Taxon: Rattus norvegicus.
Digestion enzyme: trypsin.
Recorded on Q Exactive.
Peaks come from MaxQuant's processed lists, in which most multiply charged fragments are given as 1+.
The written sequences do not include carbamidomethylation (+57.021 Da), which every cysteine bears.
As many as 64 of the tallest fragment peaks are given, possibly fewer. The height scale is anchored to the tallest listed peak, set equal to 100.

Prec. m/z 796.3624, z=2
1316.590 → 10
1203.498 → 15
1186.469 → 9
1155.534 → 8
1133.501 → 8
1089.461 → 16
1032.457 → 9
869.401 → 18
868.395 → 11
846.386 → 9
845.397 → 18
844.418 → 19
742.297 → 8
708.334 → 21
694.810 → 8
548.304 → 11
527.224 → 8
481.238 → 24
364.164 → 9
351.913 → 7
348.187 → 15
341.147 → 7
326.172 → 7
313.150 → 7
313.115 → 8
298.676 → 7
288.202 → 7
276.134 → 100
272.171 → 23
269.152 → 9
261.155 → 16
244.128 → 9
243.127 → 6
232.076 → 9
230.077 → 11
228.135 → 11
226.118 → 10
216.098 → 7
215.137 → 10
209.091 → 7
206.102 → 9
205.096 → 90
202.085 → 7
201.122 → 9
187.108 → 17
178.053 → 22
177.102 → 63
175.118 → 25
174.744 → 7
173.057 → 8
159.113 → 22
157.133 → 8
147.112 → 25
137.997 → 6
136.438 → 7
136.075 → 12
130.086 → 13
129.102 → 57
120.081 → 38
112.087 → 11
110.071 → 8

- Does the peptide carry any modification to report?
  Modifications to report: none.

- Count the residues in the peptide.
  Residue count: 14.

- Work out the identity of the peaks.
  147.112,y1 +K
261.155,y2 +N
348.187,y3 +S
548.304,y5 +SL
708.334,y6 +C
845.397,y7 +H
1089.461,y9 +DE
1203.498,y10 +N
1316.590,y11 +L
205.096,b2 +GF
276.134,b3 +A
129.102,y1-H2O
130.086,y1-NH3
244.128,y2-NH3
1186.469,y10-NH3
177.102,a2
201.122,internal SL
228.135,internal LN
230.077,internal ND
110.071,immonium H
120.081,immonium F

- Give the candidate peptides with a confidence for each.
  GFALNDEHCSLSNK - almost certain

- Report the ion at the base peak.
  The ion b3 gives the peak at m/z 276.134; it corresponds to the first 3 residues (GFA), charge 1+.

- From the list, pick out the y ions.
  y1, y2, y3, y5, y6, y7, y9, y10 and y11.